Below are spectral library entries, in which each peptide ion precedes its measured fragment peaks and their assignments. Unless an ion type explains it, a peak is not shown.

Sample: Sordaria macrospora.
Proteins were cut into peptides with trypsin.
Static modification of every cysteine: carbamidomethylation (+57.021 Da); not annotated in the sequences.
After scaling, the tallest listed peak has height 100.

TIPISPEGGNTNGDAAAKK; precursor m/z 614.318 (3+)
130.087 7 y1-17
147.112 10 y1
183.149 48 int(IP-28)
185.092 5 int(SP)
187.144 100 a2
188.104 5 int(NT-28)
200.139 4 int(AK)
211.144 25 int(IP)
215.139 16 b2
216.098 5 int(NT)
227.103 6 int(PE)
275.208 5 y2
298.176 27 int(PIS)
346.244 6 y3
417.282 6 y4
488.317 12 y5
524.269 6 int(PISPE)
591.342 11 b6-18
603.349 4 y6
656.808 7 y14-17^2
660.366 20 y7
665.322 36 y14^2
700.328 5 y15-17^2
756.393 6 y8-18
774.412 16 y8
813.912 18 y17^2
875.452 8 y9
1103.552 16 y12
1232.579 5 y13
1329.639 28 y14
1398.645 20 y15-18
1416.679 97 y15
1608.807 10 y17-18
1626.811 14 y17
ID confidence: 99%